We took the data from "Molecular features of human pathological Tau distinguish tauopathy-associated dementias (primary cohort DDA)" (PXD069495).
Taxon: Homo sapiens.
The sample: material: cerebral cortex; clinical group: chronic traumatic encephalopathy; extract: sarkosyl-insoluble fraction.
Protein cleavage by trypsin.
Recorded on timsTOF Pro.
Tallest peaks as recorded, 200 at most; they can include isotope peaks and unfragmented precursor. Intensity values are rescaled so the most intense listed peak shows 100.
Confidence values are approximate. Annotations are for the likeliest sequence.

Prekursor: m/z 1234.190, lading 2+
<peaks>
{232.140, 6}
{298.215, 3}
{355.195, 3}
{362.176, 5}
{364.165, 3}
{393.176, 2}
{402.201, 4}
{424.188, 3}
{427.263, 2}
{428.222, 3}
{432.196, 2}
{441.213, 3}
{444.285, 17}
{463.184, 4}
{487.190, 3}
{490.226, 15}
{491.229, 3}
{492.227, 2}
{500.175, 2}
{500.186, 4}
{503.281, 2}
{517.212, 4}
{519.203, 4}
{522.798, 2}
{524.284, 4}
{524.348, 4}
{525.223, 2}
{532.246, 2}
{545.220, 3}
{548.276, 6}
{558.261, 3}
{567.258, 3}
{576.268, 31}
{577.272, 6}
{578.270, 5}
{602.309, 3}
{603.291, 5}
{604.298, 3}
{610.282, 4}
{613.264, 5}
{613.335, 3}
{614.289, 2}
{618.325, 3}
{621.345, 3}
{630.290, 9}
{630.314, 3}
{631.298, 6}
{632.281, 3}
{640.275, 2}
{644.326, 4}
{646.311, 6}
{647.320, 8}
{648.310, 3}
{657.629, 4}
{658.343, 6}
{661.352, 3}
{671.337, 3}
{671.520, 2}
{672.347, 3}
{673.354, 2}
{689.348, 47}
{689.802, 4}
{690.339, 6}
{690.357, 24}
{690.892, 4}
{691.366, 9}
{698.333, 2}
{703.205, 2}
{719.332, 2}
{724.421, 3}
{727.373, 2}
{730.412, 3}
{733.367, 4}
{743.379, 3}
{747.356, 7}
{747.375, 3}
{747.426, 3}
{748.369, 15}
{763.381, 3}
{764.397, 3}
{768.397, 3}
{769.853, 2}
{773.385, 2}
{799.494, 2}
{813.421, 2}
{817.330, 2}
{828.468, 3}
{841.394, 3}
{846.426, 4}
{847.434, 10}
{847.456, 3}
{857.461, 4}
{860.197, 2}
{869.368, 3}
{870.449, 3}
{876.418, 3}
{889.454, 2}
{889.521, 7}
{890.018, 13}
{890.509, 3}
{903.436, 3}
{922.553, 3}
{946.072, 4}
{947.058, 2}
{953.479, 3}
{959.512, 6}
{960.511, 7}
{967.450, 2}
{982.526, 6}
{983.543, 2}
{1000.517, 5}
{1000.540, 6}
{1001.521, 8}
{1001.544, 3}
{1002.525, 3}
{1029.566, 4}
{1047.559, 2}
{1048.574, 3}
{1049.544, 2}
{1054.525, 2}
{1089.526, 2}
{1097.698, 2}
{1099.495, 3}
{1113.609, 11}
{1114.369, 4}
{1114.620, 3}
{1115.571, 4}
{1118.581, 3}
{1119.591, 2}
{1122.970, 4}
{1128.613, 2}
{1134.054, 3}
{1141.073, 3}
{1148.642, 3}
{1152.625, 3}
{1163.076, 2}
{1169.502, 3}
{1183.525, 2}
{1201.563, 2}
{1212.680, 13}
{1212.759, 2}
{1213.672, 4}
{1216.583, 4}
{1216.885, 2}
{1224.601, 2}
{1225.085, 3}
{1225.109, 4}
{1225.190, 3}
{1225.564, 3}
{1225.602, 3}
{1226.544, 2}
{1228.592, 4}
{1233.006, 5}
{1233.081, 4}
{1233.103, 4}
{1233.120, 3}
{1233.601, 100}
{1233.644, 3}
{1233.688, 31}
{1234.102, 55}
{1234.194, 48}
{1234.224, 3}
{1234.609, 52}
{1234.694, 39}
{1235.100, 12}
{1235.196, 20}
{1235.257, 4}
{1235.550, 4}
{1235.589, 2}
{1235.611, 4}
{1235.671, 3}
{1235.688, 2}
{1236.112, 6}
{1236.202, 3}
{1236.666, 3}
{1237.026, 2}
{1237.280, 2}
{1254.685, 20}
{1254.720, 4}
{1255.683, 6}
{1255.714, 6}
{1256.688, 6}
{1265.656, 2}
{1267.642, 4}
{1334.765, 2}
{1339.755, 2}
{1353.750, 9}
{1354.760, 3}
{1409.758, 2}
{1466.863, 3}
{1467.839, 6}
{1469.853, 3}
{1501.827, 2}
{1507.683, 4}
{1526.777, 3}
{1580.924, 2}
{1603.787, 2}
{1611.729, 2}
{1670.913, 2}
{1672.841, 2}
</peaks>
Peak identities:
444.285: y4
799.494: y7 +IEI
1254.685: y11
1353.750: y12 +V
1466.863: y13 +I
889.521: y16(2+) +PTI
946.072: y17(2+) +L
576.268: b5
689.348: b6 +L
1000.540: b9 +PTI
1113.609: b10 +I
1212.680: b11 +V
427.263: y4-NH3
558.261: b5-H2O
671.337: b6-H2O
768.397: b7-H2O
982.526: b9-H2O
548.276: a5
1225.190: prec-NH3(2+)
1233.688: prec(2+)
463.184: int(ADFE)
524.348: int(PTIIV)
698.333: int(PEQTIE)
577.272: b5 iso1
690.357: b6 iso1
691.366: b6 iso2
890.018: y16(2+) iso1
1001.544: b9 iso1
1114.620: b10 iso1
1234.194: prec(2+) iso1
1234.694: prec(2+) iso2
1235.196: prec(2+) iso3
1255.683: y11 iso1
1256.688: y11 iso2
1354.760: y12 iso1
ID: IADFELPTIIVPEQTIEIPSIK as its M+1 isotope
Reliability: 70%